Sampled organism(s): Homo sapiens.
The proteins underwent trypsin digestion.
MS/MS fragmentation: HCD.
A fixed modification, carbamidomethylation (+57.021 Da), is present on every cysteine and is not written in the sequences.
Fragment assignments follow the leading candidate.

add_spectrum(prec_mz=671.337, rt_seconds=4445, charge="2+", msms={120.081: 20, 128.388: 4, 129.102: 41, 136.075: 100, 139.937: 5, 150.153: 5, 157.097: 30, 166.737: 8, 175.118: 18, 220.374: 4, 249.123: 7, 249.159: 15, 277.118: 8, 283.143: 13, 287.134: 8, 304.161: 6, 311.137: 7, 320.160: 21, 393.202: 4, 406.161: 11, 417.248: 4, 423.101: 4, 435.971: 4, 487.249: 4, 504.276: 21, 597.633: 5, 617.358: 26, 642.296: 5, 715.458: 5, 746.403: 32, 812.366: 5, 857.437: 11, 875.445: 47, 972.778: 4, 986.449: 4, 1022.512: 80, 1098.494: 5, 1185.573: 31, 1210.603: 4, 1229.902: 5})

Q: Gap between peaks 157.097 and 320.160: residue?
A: That is a gap of 163.063, so it matches tyrosine (Y) (residue mass 163.063).

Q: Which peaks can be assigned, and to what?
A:
175.118	y1
304.161	y2
417.248	y3
504.276	y4
617.358	y5
746.403	y6
875.445	y7
1022.512	y8
1185.573	y9
157.097	b1
320.160	b2
287.134	y2-NH3
487.249	y4-NH3
857.437	y7-H2O
129.102	a1
249.123	internal-FE-CO
277.118	internal-FE
283.143	internal-YF-CO
311.137	internal-YF
406.161	internal-FEE
120.081	imm F
136.075	imm Y

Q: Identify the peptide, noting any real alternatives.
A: [+43.0058]-LYFEELSLER, 0.99

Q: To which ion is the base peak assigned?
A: Peak m/z 136.075 -> imm Y: the immonium ion of tyrosine.

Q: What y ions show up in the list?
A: y1, y2, y3, y4, y5, y6, y7, y8 and y9.